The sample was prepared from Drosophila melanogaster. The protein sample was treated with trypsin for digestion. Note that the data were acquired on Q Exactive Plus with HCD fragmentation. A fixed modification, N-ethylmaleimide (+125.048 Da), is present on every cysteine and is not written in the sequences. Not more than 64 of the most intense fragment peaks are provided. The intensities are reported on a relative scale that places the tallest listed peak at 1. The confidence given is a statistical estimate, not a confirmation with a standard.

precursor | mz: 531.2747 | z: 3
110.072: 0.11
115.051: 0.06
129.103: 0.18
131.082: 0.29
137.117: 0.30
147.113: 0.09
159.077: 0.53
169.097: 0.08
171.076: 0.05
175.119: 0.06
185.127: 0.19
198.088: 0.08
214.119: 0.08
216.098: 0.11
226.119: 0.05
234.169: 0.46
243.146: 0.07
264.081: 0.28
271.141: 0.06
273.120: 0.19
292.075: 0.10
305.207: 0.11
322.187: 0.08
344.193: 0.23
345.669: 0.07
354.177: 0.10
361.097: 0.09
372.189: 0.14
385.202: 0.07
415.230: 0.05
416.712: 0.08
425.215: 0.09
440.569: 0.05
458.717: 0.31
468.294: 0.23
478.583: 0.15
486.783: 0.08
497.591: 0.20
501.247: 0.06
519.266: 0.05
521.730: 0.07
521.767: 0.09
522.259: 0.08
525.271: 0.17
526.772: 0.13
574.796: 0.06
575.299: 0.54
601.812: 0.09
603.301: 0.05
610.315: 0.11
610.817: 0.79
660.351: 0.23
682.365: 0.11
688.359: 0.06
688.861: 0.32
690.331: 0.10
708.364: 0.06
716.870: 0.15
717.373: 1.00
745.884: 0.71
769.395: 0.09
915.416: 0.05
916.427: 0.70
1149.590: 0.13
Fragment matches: 110.072 [H immonium] | 115.051 [internal GG] | 131.082 [a2] | 159.077 [b2] | 169.097 [internal AP] | 185.127 [y1] | 198.088 [b3-H2O] | 214.119 [internal GGV] | 216.098 [b3] | 234.169 [internal PK[Label:13C(6)15N(2)]] | 271.141 [internal GGGV] | 273.120 [b4] | 305.207 [internal APK[Label:13C(6)15N(2)]] | 322.187 [y2] | 344.193 [a5] | 345.669 [y6++] | 354.177 [b5-H2O] | 372.189 [b5] | 425.215 [b6-H2O] | 458.717 [y8++] | 478.583 [y14+++] | 497.591 [y15+++] | 525.271 [p-H2O+++] | 526.772 [y9++] | 575.299 [y10++] | 601.812 [y11-H2O++] | 603.301 [y5] | 610.817 [y11++] | 660.351 [y12++] | 688.861 [y13++] | 690.331 [y6] | 708.364 [y14-H2O++] | 717.373 [y14++] | 745.884 [y15++] | 916.427 [y8] | 1149.590 [y10]
First choice: TGGGVAPK[Label:13C(6)15N(2)]PESSGHHR[Label:13C(6)15N(4)]
Reliability: 0.99
Mods: a heavy SILAC label on K8 and a heavy SILAC label on R16; Error: +2.6 ppm; Cleavages seen: 12 of 15; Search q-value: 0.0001